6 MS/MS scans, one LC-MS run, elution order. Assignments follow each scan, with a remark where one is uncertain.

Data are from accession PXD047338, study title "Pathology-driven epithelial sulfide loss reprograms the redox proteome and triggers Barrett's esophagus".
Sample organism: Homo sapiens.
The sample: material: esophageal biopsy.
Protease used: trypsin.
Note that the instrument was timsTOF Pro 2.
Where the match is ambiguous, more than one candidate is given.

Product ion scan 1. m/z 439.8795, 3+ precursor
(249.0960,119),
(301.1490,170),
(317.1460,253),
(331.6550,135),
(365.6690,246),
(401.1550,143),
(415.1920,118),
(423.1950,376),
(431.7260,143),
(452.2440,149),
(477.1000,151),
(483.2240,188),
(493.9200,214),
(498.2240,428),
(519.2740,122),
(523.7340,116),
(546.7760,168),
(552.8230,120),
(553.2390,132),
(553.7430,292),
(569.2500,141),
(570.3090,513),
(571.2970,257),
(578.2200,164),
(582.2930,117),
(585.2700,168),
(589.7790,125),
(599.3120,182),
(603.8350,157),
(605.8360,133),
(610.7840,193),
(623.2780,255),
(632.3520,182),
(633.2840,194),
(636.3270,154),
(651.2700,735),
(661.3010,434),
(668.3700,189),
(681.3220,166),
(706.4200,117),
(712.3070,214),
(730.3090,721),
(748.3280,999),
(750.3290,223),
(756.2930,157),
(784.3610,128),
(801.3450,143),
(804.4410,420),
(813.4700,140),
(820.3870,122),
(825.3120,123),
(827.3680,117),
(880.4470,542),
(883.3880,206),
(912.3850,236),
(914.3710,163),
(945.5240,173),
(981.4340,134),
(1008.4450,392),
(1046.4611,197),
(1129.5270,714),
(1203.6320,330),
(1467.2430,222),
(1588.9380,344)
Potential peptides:
1) PERDYSPYYK: fairly high
Ions assigned:
(249.0960,119) ?,
(301.1490,170) ?,
(317.1460,253) ?,
(331.6550,135) ?,
(365.6690,246) ?,
(401.1550,143) ?,
(415.1920,118) ?,
(423.1950,376) b7 2+,
(431.7260,143) ?,
(452.2440,149) ?,
(477.1000,151) ?,
(483.2240,188) ?,
(493.9200,214) ?,
(498.2240,428) ?,
(519.2740,122) ?,
(523.7340,116) ?,
(546.7760,168) ?,
(552.8230,120) ?,
(553.2390,132) ?,
(553.7430,292) ?,
(569.2500,141) ?,
(570.3090,513) ?,
(571.2970,257) ?,
(578.2200,164) ?,
(582.2930,117) ?,
(585.2700,168) ?,
(589.7790,125) ?,
(599.3120,182) ?,
(603.8350,157) ?,
(605.8360,133) ?,
(610.7840,193) y9 2+,
(623.2780,255) ?,
(632.3520,182) ?,
(633.2840,194) ?,
(636.3270,154) ?,
(651.2700,735) ?,
(661.3010,434) b5,
(668.3700,189) ?,
(681.3220,166) ?,
(706.4200,117) ?,
(712.3070,214) ?,
(730.3090,721) b6-H2O,
(748.3280,999) b6,
(750.3290,223) ?,
(756.2930,157) ?,
(784.3610,128) ?,
(801.3450,143) ?,
(804.4410,420) ?,
(813.4700,140) ?,
(820.3870,122) y6,
(825.3120,123) ?,
(827.3680,117) b7-H2O,
(880.4470,542) ?,
(883.3880,206) ?,
(912.3850,236) ?,
(914.3710,163) ?,
(945.5240,173) ?,
(981.4340,134) ?,
(1008.4450,392) b8,
(1046.4611,197) ?,
(1129.5270,714) ?,
(1203.6320,330) ?,
(1467.2430,222) ?,
(1588.9380,344) ?

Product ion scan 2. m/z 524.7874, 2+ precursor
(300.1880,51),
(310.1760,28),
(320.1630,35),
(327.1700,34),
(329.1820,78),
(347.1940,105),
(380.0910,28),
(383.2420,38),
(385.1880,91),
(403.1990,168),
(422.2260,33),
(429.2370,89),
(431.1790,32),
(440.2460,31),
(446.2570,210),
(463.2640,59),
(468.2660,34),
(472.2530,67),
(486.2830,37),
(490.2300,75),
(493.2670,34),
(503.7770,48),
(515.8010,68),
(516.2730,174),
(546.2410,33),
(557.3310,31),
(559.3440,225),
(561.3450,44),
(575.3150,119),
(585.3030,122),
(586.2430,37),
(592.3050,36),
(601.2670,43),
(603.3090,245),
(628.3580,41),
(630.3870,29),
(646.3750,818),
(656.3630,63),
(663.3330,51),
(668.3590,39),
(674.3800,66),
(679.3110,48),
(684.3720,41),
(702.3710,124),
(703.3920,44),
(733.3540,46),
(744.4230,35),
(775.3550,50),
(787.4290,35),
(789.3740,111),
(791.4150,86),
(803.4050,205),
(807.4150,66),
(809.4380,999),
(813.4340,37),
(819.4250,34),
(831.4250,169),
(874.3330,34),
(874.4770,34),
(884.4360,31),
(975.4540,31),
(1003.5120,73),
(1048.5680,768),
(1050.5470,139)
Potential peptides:
1) [Glu->pyro-Glu]-EKYSLVEAK: medium
Ions assigned:
(300.1880,51) ?,
(310.1760,28) ?,
(320.1630,35) ?,
(327.1700,34) ?,
(329.1820,78) y3-H2O,
(347.1940,105) y3,
(380.0910,28) ?,
(383.2420,38) ?,
(385.1880,91) b3-H2O,
(403.1990,168) b3,
(422.2260,33) ?,
(429.2370,89) y4-NH3,
(431.1790,32) ?,
(440.2460,31) ?,
(446.2570,210) y4,
(463.2640,59) ?,
(468.2660,34) ?,
(472.2530,67) ?,
(486.2830,37) ?,
(490.2300,75) b4,
(493.2670,34) ?,
(503.7770,48) ?,
(515.8010,68) ?,
(516.2730,174) parent-NH3 2+,
(546.2410,33) ?,
(557.3310,31) ?,
(559.3440,225) y5,
(561.3450,44) ?,
(575.3150,119) a5,
(585.3030,122) b5-H2O,
(586.2430,37) ?,
(592.3050,36) ?,
(601.2670,43) ?,
(603.3090,245) b5,
(628.3580,41) y6-H2O,
(630.3870,29) ?,
(646.3750,818) y6,
(656.3630,63) ?,
(663.3330,51) ?,
(668.3590,39) ?,
(674.3800,66) ?,
(679.3110,48) ?,
(684.3720,41) b6-H2O,
(702.3710,124) b6,
(703.3920,44) ?,
(733.3540,46) ?,
(744.4230,35) ?,
(775.3550,50) ?,
(787.4290,35) ?,
(789.3740,111) ?,
(791.4150,86) y7-H2O,
(803.4050,205) ?,
(807.4150,66) ?,
(809.4380,999) y7,
(813.4340,37) ?,
(819.4250,34) ?,
(831.4250,169) b7,
(874.3330,34) ?,
(874.4770,34) ?,
(884.4360,31) b8-H2O,
(975.4540,31) ?,
(1003.5120,73) ?,
(1048.5680,768) parent,
(1050.5470,139) ?

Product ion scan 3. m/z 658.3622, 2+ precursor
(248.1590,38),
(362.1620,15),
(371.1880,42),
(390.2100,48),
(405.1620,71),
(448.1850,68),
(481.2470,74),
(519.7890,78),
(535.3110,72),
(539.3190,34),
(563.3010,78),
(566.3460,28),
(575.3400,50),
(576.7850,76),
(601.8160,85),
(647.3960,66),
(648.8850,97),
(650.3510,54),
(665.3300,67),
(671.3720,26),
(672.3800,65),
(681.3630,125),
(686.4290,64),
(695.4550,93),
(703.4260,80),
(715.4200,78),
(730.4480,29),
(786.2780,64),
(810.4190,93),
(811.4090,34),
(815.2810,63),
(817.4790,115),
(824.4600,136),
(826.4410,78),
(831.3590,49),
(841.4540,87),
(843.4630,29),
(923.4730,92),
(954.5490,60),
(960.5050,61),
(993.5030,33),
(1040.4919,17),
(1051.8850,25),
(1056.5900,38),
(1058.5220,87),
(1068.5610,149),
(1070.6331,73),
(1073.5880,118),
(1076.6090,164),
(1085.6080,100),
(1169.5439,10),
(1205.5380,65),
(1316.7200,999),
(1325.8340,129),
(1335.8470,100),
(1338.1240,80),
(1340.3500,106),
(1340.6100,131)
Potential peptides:
1) LEQQNKVLDTK: fairly high
Ions assigned:
(248.1590,38) y2,
(362.1620,15) ?,
(371.1880,42) b3,
(390.2100,48) ?,
(405.1620,71) ?,
(448.1850,68) ?,
(481.2470,74) b4-H2O,
(519.7890,78) ?,
(535.3110,72) ?,
(539.3190,34) ?,
(563.3010,78) ?,
(566.3460,28) ?,
(575.3400,50) y5,
(576.7850,76) b10-NH3 2+,
(601.8160,85) y10 2+,
(647.3960,66) ?,
(648.8850,97) ?,
(650.3510,54) ?,
(665.3300,67) ?,
(671.3720,26) ?,
(672.3800,65) ?,
(681.3630,125) ?,
(686.4290,64) ?,
(695.4550,93) ?,
(703.4260,80) y6,
(715.4200,78) ?,
(730.4480,29) ?,
(786.2780,64) ?,
(810.4190,93) ?,
(811.4090,34) ?,
(815.2810,63) ?,
(817.4790,115) y7,
(824.4600,136) ?,
(826.4410,78) ?,
(831.3590,49) ?,
(841.4540,87) ?,
(843.4630,29) ?,
(923.4730,92) ?,
(954.5490,60) ?,
(960.5050,61) ?,
(993.5030,33) ?,
(1040.4919,17) ?,
(1051.8850,25) ?,
(1056.5900,38) ?,
(1058.5220,87) ?,
(1068.5610,149) b9,
(1070.6331,73) ?,
(1073.5880,118) y9,
(1076.6090,164) ?,
(1085.6080,100) ?,
(1169.5439,10) ?,
(1205.5380,65) ?,
(1316.7200,999) ?,
(1325.8340,129) ?,
(1335.8470,100) ?,
(1338.1240,80) ?,
(1340.3500,106) ?,
(1340.6100,131) ?

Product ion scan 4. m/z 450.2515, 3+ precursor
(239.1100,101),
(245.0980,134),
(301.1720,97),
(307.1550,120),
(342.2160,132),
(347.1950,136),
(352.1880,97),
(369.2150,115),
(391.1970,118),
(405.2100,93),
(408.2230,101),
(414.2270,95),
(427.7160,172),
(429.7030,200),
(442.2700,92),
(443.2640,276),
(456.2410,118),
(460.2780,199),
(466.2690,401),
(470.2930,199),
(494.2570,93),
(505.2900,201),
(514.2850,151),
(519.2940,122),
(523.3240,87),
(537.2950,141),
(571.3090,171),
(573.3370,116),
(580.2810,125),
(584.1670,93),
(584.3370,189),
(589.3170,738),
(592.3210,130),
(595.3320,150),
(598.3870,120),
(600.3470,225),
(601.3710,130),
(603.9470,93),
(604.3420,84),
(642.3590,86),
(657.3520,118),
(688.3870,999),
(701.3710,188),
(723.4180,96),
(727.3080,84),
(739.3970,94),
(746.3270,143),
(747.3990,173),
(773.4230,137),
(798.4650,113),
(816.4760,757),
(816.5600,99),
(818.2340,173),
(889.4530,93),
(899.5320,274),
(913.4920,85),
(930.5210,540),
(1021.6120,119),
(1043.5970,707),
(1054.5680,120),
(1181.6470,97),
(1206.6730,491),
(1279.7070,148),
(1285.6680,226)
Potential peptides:
1) AAYLNKVELEAK: high
Ions assigned:
(239.1100,101) ?,
(245.0980,134) ?,
(301.1720,97) ?,
(307.1550,120) ?,
(342.2160,132) ?,
(347.1950,136) y3,
(352.1880,97) ?,
(369.2150,115) ?,
(391.1970,118) internal YLN,
(405.2100,93) ?,
(408.2230,101) ?,
(414.2270,95) ?,
(427.7160,172) ?,
(429.7030,200) ?,
(442.2700,92) y4-H2O,
(443.2640,276) ?,
(456.2410,118) ?,
(460.2780,199) y4,
(466.2690,401) ?,
(470.2930,199) internal KVEL,
(494.2570,93) ?,
(505.2900,201) ?,
(514.2850,151) ?,
(519.2940,122) internal YLNK,
(523.3240,87) ?,
(537.2950,141) ?,
(571.3090,171) y5-H2O,
(573.3370,116) ?,
(580.2810,125) ?,
(584.1670,93) ?,
(584.3370,189) ?,
(589.3170,738) y5,
(592.3210,130) ?,
(595.3320,150) y10-NH3 2+,
(598.3870,120) ?,
(600.3470,225) ?,
(601.3710,130) ?,
(603.9470,93) ?,
(604.3420,84) ?,
(642.3590,86) ?,
(657.3520,118) ?,
(688.3870,999) y6,
(701.3710,188) ?,
(723.4180,96) ?,
(727.3080,84) ?,
(739.3970,94) ?,
(746.3270,143) ?,
(747.3990,173) ?,
(773.4230,137) ?,
(798.4650,113) y7-H2O,
(816.4760,757) y7,
(816.5600,99) ?,
(818.2340,173) ?,
(889.4530,93) ?,
(899.5320,274) ?,
(913.4920,85) y8-NH3,
(930.5210,540) y8,
(1021.6120,119) ?,
(1043.5970,707) y9,
(1054.5680,120) ?,
(1181.6470,97) ?,
(1206.6730,491) y10,
(1279.7070,148) ?,
(1285.6680,226) ?

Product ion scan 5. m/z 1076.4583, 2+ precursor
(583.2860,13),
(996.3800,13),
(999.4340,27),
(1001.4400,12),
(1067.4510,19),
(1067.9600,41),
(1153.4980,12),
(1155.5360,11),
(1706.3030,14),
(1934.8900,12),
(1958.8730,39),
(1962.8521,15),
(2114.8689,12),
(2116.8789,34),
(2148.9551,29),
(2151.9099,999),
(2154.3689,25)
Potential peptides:
1) NGVGTSSSM[Dioxidation]GSGVSDDVFSSSR: very low
Ions assigned:
(583.2860,13) y5,
(996.3800,13) ?,
(999.4340,27) y9,
(1001.4400,12) ?,
(1067.4510,19) parent-H2O 2+,
(1067.9600,41) parent-NH3 2+,
(1153.4980,12) b13,
(1155.5360,11) y11,
(1706.3030,14) ?,
(1934.8900,12) ?,
(1958.8730,39) ?,
(1962.8521,15) y20-H2O,
(2114.8689,12) ?,
(2116.8789,34) ?,
(2148.9551,29) ?,
(2151.9099,999) parent,
(2154.3689,25) ?

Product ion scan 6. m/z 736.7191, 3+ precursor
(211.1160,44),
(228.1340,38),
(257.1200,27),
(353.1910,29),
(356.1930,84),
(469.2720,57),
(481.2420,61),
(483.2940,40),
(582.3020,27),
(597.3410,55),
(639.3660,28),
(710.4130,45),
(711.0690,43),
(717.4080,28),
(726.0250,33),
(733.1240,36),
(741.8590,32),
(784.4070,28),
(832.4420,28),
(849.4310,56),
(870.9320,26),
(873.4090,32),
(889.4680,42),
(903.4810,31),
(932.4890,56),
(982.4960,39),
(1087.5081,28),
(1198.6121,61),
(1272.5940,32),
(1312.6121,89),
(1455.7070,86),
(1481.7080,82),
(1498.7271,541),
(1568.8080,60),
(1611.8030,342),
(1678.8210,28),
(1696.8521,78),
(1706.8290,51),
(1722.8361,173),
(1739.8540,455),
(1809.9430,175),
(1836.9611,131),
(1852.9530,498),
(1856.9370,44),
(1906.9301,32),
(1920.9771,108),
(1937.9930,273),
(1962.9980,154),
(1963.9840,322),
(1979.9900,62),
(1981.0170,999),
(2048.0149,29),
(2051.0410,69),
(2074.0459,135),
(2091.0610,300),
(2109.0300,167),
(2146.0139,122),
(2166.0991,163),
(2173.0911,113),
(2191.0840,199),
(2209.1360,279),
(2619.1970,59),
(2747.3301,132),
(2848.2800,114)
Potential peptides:
1) VQQLQISVDQHGDNLK[Carbamyl]NTK: very low
Ions assigned:
(211.1160,44) ?,
(228.1340,38) b2,
(257.1200,27) ?,
(353.1910,29) ?,
(356.1930,84) b3,
(469.2720,57) b4,
(481.2420,61) ?,
(483.2940,40) internal QLQI,
(582.3020,27) ?,
(597.3410,55) b5,
(639.3660,28) ?,
(710.4130,45) b6,
(711.0690,43) ?,
(717.4080,28) ?,
(726.0250,33) ?,
(733.1240,36) ?,
(741.8590,32) ?,
(784.4070,28) ?,
(832.4420,28) ?,
(849.4310,56) ?,
(870.9320,26) ?,
(873.4090,32) ?,
(889.4680,42) ?,
(903.4810,31) ?,
(932.4890,56) y8,
(982.4960,39) y17-NH3 2+,
(1087.5081,28) ?,
(1198.6121,61) ?,
(1272.5940,32) ?,
(1312.6121,89) y11,
(1455.7070,86) ?,
(1481.7080,82) y13-NH3,
(1498.7271,541) y13,
(1568.8080,60) ?,
(1611.8030,342) y14,
(1678.8210,28) ?,
(1696.8521,78) ?,
(1706.8290,51) ?,
(1722.8361,173) y15-NH3,
(1739.8540,455) y15,
(1809.9430,175) ?,
(1836.9611,131) ?,
(1852.9530,498) y16,
(1856.9370,44) ?,
(1906.9301,32) ?,
(1920.9771,108) ?,
(1937.9930,273) ?,
(1962.9980,154) y17-H2O,
(1963.9840,322) y17-NH3,
(1979.9900,62) ?,
(1981.0170,999) y17,
(2048.0149,29) ?,
(2051.0410,69) ?,
(2074.0459,135) ?,
(2091.0610,300) y18-H2O,
(2109.0300,167) y18,
(2146.0139,122) ?,
(2166.0991,163) ?,
(2173.0911,113) ?,
(2191.0840,199) ?,
(2209.1360,279) ?,
(2619.1970,59) ?,
(2747.3301,132) ?,
(2848.2800,114) ?